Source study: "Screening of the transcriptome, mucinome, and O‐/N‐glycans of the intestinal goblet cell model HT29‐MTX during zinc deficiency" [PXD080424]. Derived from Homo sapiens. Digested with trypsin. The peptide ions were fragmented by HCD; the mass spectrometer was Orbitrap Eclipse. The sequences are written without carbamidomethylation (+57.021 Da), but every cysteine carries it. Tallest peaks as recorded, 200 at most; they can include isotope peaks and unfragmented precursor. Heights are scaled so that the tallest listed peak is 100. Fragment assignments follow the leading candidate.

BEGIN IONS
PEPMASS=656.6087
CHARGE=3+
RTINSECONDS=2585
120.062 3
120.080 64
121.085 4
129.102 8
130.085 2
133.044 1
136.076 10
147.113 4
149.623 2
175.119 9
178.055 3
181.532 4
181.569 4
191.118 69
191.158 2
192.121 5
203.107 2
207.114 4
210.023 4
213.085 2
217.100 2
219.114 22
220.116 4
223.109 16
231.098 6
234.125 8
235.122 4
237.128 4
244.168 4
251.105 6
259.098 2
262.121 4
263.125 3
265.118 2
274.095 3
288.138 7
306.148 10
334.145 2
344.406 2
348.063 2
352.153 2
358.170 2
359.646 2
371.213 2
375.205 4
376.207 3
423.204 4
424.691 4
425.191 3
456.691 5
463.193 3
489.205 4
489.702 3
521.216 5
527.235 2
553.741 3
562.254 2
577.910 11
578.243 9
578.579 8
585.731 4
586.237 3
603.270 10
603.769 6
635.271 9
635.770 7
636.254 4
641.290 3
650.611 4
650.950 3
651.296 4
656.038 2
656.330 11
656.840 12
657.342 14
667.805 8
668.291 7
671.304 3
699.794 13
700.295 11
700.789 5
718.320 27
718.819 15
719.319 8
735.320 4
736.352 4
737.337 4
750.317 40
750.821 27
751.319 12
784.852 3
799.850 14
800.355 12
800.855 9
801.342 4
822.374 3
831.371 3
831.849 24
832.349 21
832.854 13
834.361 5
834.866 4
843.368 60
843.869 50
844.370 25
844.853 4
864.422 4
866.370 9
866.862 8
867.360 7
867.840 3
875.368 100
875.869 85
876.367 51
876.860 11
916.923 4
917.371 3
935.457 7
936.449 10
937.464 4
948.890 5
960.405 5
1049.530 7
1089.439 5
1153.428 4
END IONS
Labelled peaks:
175.119 y1 +R
456.691 y7 2+
521.216 y8 2+ +E
585.731 y9 2+ +E
635.271 y10 2+ +V
699.794 y11 2+ +E
750.317 y12 2+ +T
831.849 y13 2+ +Y
875.368 y14 2+ +S
948.890 y15 2+ +F
219.114 b2 +AF
306.148 b3 +S
371.213 y3-NH3
735.320 y6-NH3
424.691 y7-CH4SO 2+
1153.428 y9-NH3
603.270 y10-CH4SO 2+
718.320 y12-CH4SO 2+
799.850 y13-CH4SO 2+
843.368 y14-CH4SO 2+
866.370 y14-H2O 2+
288.138 b3-H2O
191.118 a2
650.611 parent-H2O 3+
203.107 TE-CO internal
223.109 SY-CO internal
231.098 TE internal
251.105 SY internal
259.098 EE internal
334.145 SYT-H2O internal
352.153 SYT internal
120.080 immonium F
133.044 immonium C(cam)
136.076 immonium Y
121.085 immonium F M+1
192.121 a2 M+1
220.116 b2 M+1
425.191 y7-CH4SO 2+ M+1
586.237 y9 2+ M+1
603.769 y10-CH4SO 2+ M+1
635.770 y10 2+ M+1
650.950 parent-H2O 3+ M+1
700.295 y11 2+ M+1
718.819 y12-CH4SO 2+ M+1
719.319 y12-CH4SO 2+ M+2
750.821 y12 2+ M+1
751.319 y12 2+ M+2
800.355 y13-CH4SO 2+ M+1
800.855 y13-CH4SO 2+ M+2
832.349 y13 2+ M+1
832.854 y13 2+ M+2
843.869 y14-CH4SO 2+ M+1
844.370 y14-CH4SO 2+ M+2
875.869 y14 2+ M+1
876.367 y14 2+ M+2
Matches:
- AFSYTEVEECGCM[Oxidation]GRR 99%
Mods: oxidation on M13
Mass error: +3.6 ppm
Share of listed intensity explained: 74%
Bond coverage: 10 of 15
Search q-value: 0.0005
Protein match: Mucin-5AC (MUC5AC, P98088)
Stretches of unproven order: C10-R15